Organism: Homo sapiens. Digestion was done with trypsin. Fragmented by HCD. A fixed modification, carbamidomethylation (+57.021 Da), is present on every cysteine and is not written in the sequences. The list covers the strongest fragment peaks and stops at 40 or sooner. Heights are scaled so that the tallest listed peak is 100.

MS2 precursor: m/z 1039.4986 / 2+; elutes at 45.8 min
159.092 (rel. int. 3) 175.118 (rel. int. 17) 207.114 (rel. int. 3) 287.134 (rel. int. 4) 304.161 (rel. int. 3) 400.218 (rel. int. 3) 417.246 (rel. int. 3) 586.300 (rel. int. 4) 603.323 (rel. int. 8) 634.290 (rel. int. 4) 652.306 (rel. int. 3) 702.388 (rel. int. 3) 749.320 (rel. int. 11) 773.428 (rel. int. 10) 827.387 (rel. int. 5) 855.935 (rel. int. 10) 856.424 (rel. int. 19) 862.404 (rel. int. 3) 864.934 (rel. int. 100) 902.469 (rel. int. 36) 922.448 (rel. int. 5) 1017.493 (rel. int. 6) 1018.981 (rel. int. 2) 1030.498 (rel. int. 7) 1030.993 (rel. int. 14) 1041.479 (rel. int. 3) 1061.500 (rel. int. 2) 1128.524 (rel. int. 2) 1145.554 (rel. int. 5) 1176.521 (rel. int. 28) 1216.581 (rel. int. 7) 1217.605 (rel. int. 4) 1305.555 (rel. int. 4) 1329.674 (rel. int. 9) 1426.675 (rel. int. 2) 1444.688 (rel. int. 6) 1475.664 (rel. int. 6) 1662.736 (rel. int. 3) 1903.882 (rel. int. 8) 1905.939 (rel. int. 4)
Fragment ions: y_1 (175.118); y_2 (304.161); y_3 (417.246); y_4 (603.323); y_5 (702.388); y_6 (773.428); y_7 (902.469); y_8 (1017.493); y_9 (1145.554); y_10 (1216.581); y_11 (1329.674); y_12 (1444.688); y_14 2+ (864.934); y_15 2+ (922.448); b_5 (634.290); b_6 (749.320); b_7 (862.404); b_9 (1061.500); b_10 (1176.521); b_11 (1305.555); b_13 (1475.664); b_16 (1903.882); y_2-NH3 (287.134); y_3-NH3 (400.218); y_4-NH3 (586.300); y_9-NH3 (1128.524); y_12-H2O (1426.675); y_14-H2O 2+ (855.935); y_14-NH3 2+ (856.424); a_2 (207.114); parent-H2O 2+ (1030.498); parent-NH3 2+ (1030.993); immonium W (159.092)
Putative peptide: SFDQRDLAQDEAVWLER
Posterior probability: 0.99
Mods: none | Calculated mass: 2076.9865 Da | Mass error: -1.8 ppm | Explained intensity: 94% | Cleavages seen: 14 of 16 | Protein match: DNA-3-methyladenine glycosylase (MPG, P29372) | Location: 230-246